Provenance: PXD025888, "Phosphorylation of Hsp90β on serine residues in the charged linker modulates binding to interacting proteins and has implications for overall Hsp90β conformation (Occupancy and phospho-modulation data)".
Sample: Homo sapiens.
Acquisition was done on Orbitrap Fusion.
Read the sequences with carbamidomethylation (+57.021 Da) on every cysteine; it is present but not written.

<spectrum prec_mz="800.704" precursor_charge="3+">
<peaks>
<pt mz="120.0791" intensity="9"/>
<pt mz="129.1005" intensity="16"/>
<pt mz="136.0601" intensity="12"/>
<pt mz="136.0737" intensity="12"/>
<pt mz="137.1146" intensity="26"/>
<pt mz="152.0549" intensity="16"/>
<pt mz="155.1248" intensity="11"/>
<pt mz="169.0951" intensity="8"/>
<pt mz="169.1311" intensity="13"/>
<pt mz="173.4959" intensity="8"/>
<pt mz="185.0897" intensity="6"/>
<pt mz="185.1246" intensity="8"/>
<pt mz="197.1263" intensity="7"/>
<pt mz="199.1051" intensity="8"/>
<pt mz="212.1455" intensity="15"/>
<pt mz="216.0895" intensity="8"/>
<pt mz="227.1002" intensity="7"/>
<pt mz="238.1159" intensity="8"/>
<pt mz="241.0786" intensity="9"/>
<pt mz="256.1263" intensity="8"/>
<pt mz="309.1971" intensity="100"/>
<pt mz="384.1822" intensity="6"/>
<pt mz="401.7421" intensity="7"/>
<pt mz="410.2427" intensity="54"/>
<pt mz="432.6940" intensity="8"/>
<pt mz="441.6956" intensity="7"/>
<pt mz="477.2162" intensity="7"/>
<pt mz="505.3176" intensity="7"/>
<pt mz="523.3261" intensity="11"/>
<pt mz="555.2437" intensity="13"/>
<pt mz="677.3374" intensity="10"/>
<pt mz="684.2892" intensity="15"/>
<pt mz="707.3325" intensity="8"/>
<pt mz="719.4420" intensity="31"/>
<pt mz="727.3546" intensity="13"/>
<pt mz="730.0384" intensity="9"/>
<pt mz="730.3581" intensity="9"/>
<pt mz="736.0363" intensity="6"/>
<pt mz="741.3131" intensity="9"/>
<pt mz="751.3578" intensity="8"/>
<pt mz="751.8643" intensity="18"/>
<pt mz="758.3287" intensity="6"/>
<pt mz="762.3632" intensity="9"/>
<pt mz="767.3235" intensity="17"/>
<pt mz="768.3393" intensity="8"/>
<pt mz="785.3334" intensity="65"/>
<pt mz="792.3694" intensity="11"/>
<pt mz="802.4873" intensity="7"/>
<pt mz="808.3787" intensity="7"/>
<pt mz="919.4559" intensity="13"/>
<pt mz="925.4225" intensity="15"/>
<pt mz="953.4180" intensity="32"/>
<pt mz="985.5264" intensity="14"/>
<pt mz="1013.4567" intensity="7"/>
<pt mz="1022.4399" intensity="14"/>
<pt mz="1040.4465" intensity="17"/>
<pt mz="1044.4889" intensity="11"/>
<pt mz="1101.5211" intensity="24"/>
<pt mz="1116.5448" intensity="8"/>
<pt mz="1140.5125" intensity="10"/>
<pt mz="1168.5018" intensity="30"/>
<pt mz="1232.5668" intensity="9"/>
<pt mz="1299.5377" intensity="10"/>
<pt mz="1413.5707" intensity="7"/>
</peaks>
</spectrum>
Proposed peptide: SR[Label:13C(6)15N(4)]WDETPASQMGGST[Phospho]PVLTPGK[Label:13C(6)15N(2)]
Probability correct: 0.90
Alternative assignments: SR[Label:13C(6)15N(4)]WDETPASQMGGS[Phospho]TPVLTPGK[Label:13C(6)15N(2)] 0.05
These differ only in where the modification sits.
Mods: a heavy SILAC label on R2, phosphorylation on T15 and a heavy SILAC label on K22
Molecular formula: C86[13C]12H157N22[15N]6O37PS
Theoretical neutral mass: 2399.0947 Da
Bond coverage: 16 of 21
Ions assigned, taking the likeliest candidate: 155.1248 (y1), 212.1455 (y2), 309.1971 (y3), 410.2427 (y4), 523.3261 (y5), 719.4420 (y7), 1044.4889 (y10), 1101.5211 (y11), 1232.5668 (y12), 808.3787 (y16^2+), 555.2437 (b4), 684.2892 (b5), 785.3334 (b6), 441.6956 (b7^2+), 953.4180 (b8), 477.2162 (b8^2+), 1040.4465 (b9), 1168.5018 (b10), 1299.5377 (b11), 1413.5707 (b13), 137.1146 (y1-H2O), 505.3176 (y5-H2O), 802.4873 (y8-H3PO4), 401.7421 (y8-H3PO4^2+), 767.3235 (b6-H2O), 432.6940 (b7-H2O^2+), 1022.4399 (b9-H2O), 925.4225 (a8), 1140.5125 (a10), 169.0951 (internal-PA), 169.1311 (internal-PV-CO), 197.1263 (internal-PV), 199.1051 (internal-TP), 238.1159 (internal-PAS-H2O), 256.1263 (internal-PAS), 384.1822 (internal-PASQ), 768.3393 (b6-H2O isotope)